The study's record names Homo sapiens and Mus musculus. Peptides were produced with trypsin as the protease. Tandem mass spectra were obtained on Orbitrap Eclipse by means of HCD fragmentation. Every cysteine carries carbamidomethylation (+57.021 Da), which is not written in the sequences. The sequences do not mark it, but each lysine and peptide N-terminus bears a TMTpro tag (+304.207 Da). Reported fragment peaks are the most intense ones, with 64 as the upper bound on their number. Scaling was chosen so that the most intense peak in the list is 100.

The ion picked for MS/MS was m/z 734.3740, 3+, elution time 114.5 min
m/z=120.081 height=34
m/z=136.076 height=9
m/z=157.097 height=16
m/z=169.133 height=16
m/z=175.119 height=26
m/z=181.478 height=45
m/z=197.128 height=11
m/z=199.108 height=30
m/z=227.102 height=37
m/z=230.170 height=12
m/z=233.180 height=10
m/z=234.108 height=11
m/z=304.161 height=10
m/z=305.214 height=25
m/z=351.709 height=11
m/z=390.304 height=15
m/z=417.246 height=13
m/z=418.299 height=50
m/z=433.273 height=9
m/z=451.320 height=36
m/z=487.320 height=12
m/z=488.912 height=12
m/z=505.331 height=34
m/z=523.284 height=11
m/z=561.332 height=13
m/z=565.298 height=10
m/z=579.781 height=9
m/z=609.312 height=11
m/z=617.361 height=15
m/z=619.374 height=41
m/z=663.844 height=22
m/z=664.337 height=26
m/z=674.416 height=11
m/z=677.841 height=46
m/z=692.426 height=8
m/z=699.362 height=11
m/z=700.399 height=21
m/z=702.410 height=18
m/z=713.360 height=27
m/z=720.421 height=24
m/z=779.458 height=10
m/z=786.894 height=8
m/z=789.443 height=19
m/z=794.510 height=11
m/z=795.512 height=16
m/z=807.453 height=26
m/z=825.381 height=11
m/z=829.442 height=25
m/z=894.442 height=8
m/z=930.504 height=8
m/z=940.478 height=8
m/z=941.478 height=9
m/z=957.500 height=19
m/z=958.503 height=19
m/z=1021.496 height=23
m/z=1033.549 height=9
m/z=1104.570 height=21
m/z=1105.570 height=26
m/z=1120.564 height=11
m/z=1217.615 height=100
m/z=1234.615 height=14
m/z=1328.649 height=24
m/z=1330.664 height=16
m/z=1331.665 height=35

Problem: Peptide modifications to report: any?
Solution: Yes, the following: oxidation on M11.

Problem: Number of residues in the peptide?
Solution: Peptide length = 16 residues.

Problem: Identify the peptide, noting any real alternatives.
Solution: LSNTSPEFQEM(+15.99)SLLER 0.99

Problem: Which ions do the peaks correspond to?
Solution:
120.081: immonium F
175.119: y1
304.161: y2
305.214: cleaved tag
390.304: a1
417.246: y3
418.299: b1
487.320: b2-H2O
505.331: b2
617.361: y5
619.374: b3
692.426: a4
700.399: y6-CH4SO
702.410: b4-H2O
720.421: b4
779.458: a5
789.443: b5-H2O
807.453: b5
829.442: y7-CH4SO
957.500: y8-CH4SO
958.503: y8-CH4SO 13C
1021.496: y8
1033.549: b7
1104.570: y9-CH4SO
1105.570: y9-CH4SO 13C
1330.664: y11-CH4SO

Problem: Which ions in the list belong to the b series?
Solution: b1, b2, b3, b4, b5 and b7.